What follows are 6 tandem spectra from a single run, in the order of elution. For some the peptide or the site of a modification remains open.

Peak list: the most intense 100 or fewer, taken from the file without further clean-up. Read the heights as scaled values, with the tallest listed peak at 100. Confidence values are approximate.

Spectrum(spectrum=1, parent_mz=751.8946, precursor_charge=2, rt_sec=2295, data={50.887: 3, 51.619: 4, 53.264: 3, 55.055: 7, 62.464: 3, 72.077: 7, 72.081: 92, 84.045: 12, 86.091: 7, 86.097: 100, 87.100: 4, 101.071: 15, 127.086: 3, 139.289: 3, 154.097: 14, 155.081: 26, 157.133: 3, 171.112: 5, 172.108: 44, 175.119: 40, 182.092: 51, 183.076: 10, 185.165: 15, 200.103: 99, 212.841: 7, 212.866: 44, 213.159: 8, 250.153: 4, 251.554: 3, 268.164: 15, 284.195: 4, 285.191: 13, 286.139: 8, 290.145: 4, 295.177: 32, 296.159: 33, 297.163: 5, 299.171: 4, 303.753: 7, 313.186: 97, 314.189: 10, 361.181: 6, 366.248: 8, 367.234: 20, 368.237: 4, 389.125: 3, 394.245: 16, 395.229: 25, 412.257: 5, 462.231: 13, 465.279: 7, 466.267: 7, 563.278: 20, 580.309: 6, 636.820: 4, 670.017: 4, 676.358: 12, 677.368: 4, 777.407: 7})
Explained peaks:
immonium V	72.081
immonium Q-NH3	84.045
immonium L/I	86.097
immonium L/I isotope	87.100
immonium Q	101.071
a2	157.133
y1	175.119
a3	285.191
b3-H2O	295.177
b3-NH3	296.159
b3-NH3 isotope	297.163
int(IQG)	299.171
b3	313.186
b3 isotope	314.189
Candidate: AIQGM[+15.9949]SGALMVPVGR - 30%; AIQGMSGALM[+15.9949]VPVGR - 25%
The site of the modification is ambiguous.

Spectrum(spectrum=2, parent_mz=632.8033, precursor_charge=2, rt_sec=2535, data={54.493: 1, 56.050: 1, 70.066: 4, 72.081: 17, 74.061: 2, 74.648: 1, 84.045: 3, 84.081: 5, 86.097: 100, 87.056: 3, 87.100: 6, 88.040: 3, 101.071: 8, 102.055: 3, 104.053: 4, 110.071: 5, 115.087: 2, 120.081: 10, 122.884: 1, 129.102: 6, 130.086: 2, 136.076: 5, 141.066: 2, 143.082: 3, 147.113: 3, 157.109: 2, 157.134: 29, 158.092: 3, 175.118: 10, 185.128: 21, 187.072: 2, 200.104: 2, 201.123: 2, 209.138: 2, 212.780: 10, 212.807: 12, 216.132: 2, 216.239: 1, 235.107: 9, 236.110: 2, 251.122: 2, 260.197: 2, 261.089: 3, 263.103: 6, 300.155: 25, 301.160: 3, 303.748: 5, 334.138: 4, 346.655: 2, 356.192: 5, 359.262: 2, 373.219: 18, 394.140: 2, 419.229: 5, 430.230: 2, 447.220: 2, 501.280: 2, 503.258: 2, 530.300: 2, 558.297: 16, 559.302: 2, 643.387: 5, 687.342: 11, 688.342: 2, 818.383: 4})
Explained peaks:
immonium P	70.066
immonium T	74.061
immonium E-H2O	84.045
immonium L/I	86.097
immonium L/I isotope	87.100
immonium D	88.040
immonium Q	101.071
immonium E	102.055
immonium M	104.053
immonium F	120.081
y1-H2O	157.109
a2	157.134
y1-NH3	158.092
y1	175.118
b2	185.128
int(AD)	187.072
int(DF-CO)	235.107
int(DF-CO) isotope	236.110
int(ME)	261.089
int(DF)	263.103
b3	300.155
b3 isotope	301.160
int(ADF)	334.138
y3-NH3	356.192
y3	373.219
int(DFM)	394.140
a4	419.229
b4	447.220
y4	501.280
y5	558.297
y5 isotope	559.302
y6	687.342
y6 isotope	688.342
y7	818.383
Candidate: LADFMEGQPTR - 99%
Formula: C54H85N15O18S
Backbone bonds with an ion: 8 of 10
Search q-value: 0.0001
Taxon: Fructobacillus tropaeoli

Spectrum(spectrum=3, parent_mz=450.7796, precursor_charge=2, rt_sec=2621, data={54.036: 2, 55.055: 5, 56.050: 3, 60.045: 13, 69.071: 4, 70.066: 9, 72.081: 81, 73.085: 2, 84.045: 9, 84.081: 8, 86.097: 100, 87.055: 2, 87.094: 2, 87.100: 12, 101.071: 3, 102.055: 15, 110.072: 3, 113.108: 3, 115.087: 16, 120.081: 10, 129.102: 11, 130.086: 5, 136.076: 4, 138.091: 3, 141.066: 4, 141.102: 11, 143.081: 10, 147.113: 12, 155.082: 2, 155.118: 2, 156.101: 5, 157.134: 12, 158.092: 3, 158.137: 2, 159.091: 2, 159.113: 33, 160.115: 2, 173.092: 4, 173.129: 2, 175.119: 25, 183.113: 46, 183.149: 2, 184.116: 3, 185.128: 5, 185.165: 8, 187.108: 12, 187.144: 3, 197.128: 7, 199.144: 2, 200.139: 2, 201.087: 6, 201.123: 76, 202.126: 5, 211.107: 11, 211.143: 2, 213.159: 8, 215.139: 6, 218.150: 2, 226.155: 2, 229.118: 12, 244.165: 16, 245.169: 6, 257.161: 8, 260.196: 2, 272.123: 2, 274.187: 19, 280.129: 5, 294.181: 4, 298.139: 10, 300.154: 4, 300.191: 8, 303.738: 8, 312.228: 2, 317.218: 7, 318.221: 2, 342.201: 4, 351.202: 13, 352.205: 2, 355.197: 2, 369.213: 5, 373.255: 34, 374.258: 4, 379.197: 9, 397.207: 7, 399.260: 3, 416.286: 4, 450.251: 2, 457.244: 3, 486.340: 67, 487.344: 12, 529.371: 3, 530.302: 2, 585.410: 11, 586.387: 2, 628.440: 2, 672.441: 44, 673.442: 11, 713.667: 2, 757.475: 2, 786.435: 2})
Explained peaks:
immonium S	60.045
immonium V	72.081
immonium V isotope	73.085
immonium E-H2O	84.045
immonium L/I	86.097
immonium L/I isotope	87.100
a1	102.055
y1-NH3	158.092
int(VS-CO)	159.113
int(VS-CO) isotope	160.115
y1	175.119
int(VL-CO)	185.165
int(VS)	187.108
int(VV)	199.144
a2	201.123
a2 isotope	202.126
b2-H2O	211.107
int(VL)	213.159
b2	229.118
y2-NH3	257.161
y2	274.187
b3-H2O	298.139
int(SVL)	300.191
int(VLV)	312.228
y3	373.255
y3 isotope	374.258
b4-H2O	397.207
int(VSVL)	399.260
y4	486.340
y4 isotope	487.344
y5	585.410
y6	672.441
y6 isotope	673.442
Candidate: EVSVLVVR - 99%
Formula: C40H73N11O12
Backbone bonds with an ion: 6 of 7
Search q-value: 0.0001

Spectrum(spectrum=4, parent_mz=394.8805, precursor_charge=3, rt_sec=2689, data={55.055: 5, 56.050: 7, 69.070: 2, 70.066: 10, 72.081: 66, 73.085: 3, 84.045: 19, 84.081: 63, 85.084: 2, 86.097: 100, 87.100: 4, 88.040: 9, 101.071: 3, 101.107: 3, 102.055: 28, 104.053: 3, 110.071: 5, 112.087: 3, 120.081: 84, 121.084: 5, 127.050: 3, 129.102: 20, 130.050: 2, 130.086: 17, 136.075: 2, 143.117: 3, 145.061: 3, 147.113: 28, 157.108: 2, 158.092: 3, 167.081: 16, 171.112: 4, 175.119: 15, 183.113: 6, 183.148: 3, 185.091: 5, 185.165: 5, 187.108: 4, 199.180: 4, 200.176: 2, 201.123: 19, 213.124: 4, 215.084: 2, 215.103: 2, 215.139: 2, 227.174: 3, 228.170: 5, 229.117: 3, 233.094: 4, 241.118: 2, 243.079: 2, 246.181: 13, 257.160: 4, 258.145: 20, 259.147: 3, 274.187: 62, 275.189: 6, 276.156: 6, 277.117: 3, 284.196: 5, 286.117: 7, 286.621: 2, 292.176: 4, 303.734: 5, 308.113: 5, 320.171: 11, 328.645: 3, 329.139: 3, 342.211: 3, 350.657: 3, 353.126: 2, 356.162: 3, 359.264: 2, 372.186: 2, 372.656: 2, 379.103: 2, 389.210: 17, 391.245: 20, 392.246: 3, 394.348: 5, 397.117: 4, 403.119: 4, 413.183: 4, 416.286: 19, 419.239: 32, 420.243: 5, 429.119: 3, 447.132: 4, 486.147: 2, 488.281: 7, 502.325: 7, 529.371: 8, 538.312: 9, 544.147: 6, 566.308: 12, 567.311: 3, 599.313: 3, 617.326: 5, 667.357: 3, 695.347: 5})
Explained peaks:
immonium V	72.081
immonium V isotope	73.085
immonium E-H2O	84.045
immonium D	88.040
immonium E	102.055
immonium R-NH3	112.087
immonium F	120.081
immonium F isotope	121.084
immonium Y	136.075
y1-H2O	157.108
y1-NH3	158.092
y1	175.119
y2-NH3	257.160
y2	274.187
y2 isotope	275.189
a2	292.176
b2	320.171
y3-NH3	372.186
y3	389.210
a3	391.245
a3 isotope	392.246
b3	419.239
b3 isotope	420.243
y4	488.281
a4	538.312
b4	566.308
b4 isotope	567.311
y5-H2O	599.313
y5	617.326
a5	667.357
b5	695.347
Candidate: RYVFEVDVR - 99%
Formula: C54H83N15O15
Backbone bonds with an ion: 7 of 8
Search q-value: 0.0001
Taxon: Fructobacillus tropaeoli

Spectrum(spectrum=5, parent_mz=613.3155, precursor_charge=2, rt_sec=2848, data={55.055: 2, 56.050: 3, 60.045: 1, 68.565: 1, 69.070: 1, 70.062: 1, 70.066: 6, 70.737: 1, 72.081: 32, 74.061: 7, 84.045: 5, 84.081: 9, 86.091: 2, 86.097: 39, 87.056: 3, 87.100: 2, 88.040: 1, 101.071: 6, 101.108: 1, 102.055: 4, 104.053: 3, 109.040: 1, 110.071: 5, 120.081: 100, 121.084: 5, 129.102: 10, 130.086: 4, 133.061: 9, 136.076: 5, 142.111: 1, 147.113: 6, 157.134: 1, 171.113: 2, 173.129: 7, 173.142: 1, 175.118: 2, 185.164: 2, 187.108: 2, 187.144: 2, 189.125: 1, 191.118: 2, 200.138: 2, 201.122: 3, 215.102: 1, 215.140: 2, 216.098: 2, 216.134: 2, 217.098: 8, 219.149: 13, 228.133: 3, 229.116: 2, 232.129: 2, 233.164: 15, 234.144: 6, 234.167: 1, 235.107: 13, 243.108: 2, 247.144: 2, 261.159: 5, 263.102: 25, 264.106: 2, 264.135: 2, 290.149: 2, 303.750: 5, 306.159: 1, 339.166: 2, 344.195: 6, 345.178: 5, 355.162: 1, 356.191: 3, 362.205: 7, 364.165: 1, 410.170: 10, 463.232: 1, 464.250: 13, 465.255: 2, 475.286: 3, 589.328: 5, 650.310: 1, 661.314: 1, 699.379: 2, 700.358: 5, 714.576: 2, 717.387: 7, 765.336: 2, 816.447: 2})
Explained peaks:
immonium S	60.045
immonium V	72.081
immonium Q-NH3	84.045
immonium K-NH3	84.081
immonium L/I	86.097
immonium N	87.056
immonium L/I isotope	87.100
immonium D	88.040
immonium Q	101.071
immonium K	101.108
immonium F	120.081
immonium F isotope	121.084
y1-H2O	129.102
y1-NH3	130.086
y1	147.113
int(VQ-CO)	200.138
int(QS)	216.098
y2-H2O	216.134
int(FV-CO)	219.149
int(VQ)	228.133
y2	234.144
a2	235.107
int(QN)	243.108
int(FV)	247.144
b2	263.102
b2 isotope	264.106
y3-H2O	344.195
y3-NH3	345.178
int(QNI)	356.191
y3	362.205
b3	410.170
y4	475.286
y5	589.328
y6-H2O	699.379
y6-NH3	700.358
y6	717.387
y7	816.447
Candidate: FDFVQNIQSK - 99%
Formula: C56H84N14O17
Backbone bonds with an ion: 8 of 9
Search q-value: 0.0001
Taxon: Fructobacillus tropaeoli

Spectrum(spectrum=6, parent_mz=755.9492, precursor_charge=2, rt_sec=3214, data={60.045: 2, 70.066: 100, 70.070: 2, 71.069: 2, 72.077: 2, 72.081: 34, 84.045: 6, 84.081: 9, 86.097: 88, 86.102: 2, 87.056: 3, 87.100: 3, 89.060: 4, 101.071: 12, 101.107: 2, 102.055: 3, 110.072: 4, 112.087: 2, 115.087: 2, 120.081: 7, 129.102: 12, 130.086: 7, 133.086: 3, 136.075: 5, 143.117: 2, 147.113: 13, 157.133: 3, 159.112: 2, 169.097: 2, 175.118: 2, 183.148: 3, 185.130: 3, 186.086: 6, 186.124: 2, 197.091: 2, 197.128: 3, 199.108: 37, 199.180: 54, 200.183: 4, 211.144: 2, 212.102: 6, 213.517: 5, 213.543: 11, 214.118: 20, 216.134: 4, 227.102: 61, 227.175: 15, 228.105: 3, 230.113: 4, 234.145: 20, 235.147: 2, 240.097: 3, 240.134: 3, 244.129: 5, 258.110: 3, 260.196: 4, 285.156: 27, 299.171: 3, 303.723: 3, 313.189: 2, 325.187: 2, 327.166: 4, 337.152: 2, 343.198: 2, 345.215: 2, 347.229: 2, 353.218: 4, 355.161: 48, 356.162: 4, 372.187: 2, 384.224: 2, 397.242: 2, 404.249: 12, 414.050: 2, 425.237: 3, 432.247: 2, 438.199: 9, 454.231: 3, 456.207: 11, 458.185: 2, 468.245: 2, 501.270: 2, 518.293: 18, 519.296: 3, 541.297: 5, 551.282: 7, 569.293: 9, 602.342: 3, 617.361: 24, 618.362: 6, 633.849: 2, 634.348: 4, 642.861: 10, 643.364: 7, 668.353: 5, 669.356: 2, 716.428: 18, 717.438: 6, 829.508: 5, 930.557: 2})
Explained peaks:
immonium S	60.045
immonium P	70.066
immonium P isotope	71.069
immonium V	72.081
immonium E-H2O	84.045
immonium K-NH3	84.081
immonium L/I	86.097
immonium N	87.056
immonium L/I isotope	87.100
immonium Q	101.071
immonium K	101.107
immonium E	102.055
y1-H2O	129.102
y1-NH3	130.086
y1	147.113
int(LP-CO)	183.148
int(VN-CO)	186.124
int(PE-CO)	199.108
a2	199.180
a2 isotope	200.183
int(LP)	211.144
int(QT-H2O)	212.102
int(VN)	214.118
y2-H2O	216.134
int(PE)	227.102
b2	227.175
int(PE) isotope	228.105
int(QT)	230.113
y2	234.145
y2 isotope	235.147
int(EQ-H2O)	240.097
int(EQ)	258.110
int(NGL)	285.156
int(VVN)	313.189
int(QTL-H2O)	325.187
int(PEQ-H2O)	337.152
int(QTL)	343.198
y3	347.229
int(PEQ)	355.161
int(PEQ) isotope	356.162
int(NGLS)	372.187
int(VNGL)	384.224
y4	404.249
int(PEQT)	456.207
int(LPEQ)	468.245
y5-NH3	501.270
y5	518.293
y5 isotope	519.296
int(PEQTL)	569.293
y6	617.361
y6 isotope	618.362
y12-NH3^2	634.348
y12^2	642.861
y12^2 isotope	643.364
y7	716.428
y8	829.508
y9	930.557
Candidate: LLPEQTLVVNGLSK - 99%
Formula: C68H119N17O21
Backbone bonds with an ion: 10 of 13
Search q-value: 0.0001

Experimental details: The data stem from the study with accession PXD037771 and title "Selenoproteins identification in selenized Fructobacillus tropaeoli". The specimen is from Fructobacillus tropaeoli. The sample: strain: CRL 2034; material: cell-free extract; medium: MRSf; time: 24 h growth; extract: size-exclusion chromatography selenium peak fraction, trypsin digest. The protease used was trypsin. Instrument: Q Exactive HF (fragmentation by HCD).